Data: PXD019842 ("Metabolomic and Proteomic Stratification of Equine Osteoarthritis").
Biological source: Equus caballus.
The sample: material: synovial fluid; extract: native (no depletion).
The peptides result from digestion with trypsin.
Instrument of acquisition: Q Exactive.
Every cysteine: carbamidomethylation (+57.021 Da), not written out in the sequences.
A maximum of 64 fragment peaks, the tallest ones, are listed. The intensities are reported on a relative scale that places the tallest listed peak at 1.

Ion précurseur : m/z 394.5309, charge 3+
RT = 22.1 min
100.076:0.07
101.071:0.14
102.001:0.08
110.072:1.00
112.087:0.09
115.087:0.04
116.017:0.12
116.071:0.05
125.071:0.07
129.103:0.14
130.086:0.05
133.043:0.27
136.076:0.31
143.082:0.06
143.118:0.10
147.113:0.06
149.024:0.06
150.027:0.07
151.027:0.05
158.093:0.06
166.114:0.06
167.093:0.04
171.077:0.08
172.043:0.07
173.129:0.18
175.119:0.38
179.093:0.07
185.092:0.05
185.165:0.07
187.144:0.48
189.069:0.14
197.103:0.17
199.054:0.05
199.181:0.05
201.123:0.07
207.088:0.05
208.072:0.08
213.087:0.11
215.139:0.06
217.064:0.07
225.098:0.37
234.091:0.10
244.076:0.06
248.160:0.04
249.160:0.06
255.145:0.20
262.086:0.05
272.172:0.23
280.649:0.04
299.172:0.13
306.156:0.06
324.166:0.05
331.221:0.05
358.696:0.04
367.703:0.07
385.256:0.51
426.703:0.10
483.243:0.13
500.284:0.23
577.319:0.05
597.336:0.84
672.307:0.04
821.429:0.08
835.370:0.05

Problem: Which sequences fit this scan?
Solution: CTVSHPDLPR
Match confidence: firm
Could also be: none

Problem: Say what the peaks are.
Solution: 110.072 (imm(H)) | 112.087 (imm(R-NH3)) | 133.043 (a1) | 158.093 (y1-NH3) | 173.129 (int(TV-CO)) | 175.119 (y1) | 185.092 (int(PD-CO)) | 197.103 (int(SH-CO)) | 201.123 (int(TV)) | 207.088 (int(SH-H2O)) | 213.087 (int(PD)) | 225.098 (int(SH)) | 234.091 (a2) | 244.076 (b2-H2O) | 255.145 (y2-NH3) | 262.086 (b2) | 272.172 (y2) | 299.172 (y5²⁺) | 306.156 (int(VSH-H2O)) | 324.166 (int(VSH)) | 358.696 (y6-H2O²⁺) | 367.703 (y6²⁺) | 385.256 (y3) | 500.284 (y4) | 597.336 (y5) | 821.429 (y7)

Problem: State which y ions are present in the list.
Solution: y1, y2, y3, y4, y5, y6 and y7.

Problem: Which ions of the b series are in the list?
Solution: b2.

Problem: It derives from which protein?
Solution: Immunoglobulin heavy constant epsilon (IGHE, A0A9L0S2W4), residues 303 to 312.